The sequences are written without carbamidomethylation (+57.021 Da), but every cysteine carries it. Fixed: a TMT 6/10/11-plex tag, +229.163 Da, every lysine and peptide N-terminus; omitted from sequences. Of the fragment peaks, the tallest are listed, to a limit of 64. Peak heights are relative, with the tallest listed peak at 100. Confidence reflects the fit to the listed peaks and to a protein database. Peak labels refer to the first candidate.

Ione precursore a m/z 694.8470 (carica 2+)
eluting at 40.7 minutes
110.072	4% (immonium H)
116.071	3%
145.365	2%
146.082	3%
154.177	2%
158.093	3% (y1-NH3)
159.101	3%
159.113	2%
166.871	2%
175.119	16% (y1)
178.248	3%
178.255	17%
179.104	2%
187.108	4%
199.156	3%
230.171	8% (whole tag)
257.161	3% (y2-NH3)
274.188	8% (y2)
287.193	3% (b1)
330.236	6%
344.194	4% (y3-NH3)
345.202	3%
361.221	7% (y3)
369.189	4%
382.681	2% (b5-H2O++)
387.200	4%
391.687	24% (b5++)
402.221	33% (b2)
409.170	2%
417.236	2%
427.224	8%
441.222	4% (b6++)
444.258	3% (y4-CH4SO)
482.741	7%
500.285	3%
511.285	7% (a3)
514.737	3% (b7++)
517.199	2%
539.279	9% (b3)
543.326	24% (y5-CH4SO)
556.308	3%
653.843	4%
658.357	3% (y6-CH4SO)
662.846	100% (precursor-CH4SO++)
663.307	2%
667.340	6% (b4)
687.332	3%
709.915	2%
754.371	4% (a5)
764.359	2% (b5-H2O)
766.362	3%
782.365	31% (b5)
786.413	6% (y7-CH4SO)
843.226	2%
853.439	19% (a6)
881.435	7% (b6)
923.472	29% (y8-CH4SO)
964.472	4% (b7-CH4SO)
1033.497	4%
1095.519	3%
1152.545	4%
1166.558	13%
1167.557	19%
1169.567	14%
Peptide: GDHQDVM(+15.99)SVR
Confidence: confident
Other contenders: none close
Modified residues: oxidation on M7; Molecular formula: C53[13C]4H94N17[15N]O20S; Monoisotopic mass: 1387.6717 Da; Mass error: +5.6 ppm; Explained intensity: 69%; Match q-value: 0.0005

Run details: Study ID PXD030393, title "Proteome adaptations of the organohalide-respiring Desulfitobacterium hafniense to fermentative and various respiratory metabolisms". The sample was prepared from Desulfitobacterium hafniense DCB-2. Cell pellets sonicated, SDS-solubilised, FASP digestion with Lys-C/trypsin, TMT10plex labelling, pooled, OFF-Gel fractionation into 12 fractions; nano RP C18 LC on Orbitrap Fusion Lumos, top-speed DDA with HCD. Conditions of this sample: strain: DCB-2; material: cells; extract: OFF-Gel peptide fraction; fraction: 04. Digested with trypsin. Recorded with HCD fragmentation (instrument: Orbitrap Fusion Lumos).